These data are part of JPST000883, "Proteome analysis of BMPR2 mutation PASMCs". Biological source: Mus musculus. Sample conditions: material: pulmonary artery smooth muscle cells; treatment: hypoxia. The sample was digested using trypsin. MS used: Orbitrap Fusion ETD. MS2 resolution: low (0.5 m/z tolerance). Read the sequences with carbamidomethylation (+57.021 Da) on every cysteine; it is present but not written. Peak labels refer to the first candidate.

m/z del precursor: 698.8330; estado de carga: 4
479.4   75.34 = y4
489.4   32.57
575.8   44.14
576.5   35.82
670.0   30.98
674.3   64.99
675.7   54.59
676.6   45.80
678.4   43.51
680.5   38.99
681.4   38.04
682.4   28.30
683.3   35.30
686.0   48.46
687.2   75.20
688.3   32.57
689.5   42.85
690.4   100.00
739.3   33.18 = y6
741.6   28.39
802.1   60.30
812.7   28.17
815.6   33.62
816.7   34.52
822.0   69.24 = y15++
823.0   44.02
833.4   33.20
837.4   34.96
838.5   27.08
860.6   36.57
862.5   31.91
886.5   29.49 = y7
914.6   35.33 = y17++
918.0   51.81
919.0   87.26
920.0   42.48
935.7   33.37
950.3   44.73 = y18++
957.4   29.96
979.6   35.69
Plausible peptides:
* HTGPGILSMANAGPNTN[+0.9840]GSQFFICTAK (confidence 0.50)
* HTGPGILSMANAGPN[+0.9840]TNGSQFFICTAK (confidence 0.15)
* HTGPGILSMANAGPNTNGSQ[+0.9840]FFICTAK (confidence 0.05)
* something unlisted (confidence 0.30)